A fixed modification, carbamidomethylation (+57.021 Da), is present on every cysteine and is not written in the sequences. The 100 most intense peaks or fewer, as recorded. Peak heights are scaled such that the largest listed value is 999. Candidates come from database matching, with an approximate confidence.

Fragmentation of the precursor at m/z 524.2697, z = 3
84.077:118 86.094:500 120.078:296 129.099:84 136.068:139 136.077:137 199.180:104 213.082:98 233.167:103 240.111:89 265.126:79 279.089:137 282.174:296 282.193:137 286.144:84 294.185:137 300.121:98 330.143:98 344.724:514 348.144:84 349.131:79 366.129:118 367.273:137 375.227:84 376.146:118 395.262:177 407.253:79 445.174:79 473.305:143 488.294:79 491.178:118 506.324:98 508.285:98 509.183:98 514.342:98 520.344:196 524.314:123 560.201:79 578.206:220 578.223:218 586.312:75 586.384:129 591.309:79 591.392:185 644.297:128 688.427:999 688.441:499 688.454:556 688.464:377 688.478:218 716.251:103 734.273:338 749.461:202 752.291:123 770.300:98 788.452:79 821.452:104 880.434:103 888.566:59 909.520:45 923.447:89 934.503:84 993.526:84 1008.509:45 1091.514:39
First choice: ETYDSSSLPALLFK
Conf.: very high, 99%
Other contenders: none
Mods: none | Formula: C72H111N15O24 | Bonds covered: 8 of 13 | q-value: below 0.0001 | Source protein: Centromere protein U (CENPU, Q71F23) | Taxon: Homo sapiens | Neutral mass: 1569.787 Da
Annotated peaks:
| m/z | ion |
|---|---|
| 86.094 | immonium L/I |
| 136.077 | immonium Y |
| 294.185 | y2+ |
| 344.724 | y6++ |
| 366.129 | int YDS |
| 376.146 | b3-H2O+ |
| 488.294 | y9++ |
| 491.178 | b4-H2O+ |
| 509.183 | b4+ |
| 520.344 | y4+ |
| 578.206 | b5-H2O+ |
| 591.392 | y5+ |
| 688.441 | y6+ |
| 770.300 | b7+ |
| 888.566 | y8+ |

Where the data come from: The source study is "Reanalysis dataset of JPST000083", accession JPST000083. Organism of origin: Homo sapiens. Deep proteome profiling of a human induced pluripotent stem cell line by single-shot LC-MS/MS on a two-meter monolithic silica C18 capillary column without prefractionation. there are no experimental groups. Experimental condition: strain: 414C2 induced pluripotent stem cell line; material: cells. enzyme=trypsin. Mass spectrometer used: TripleTOF 5600.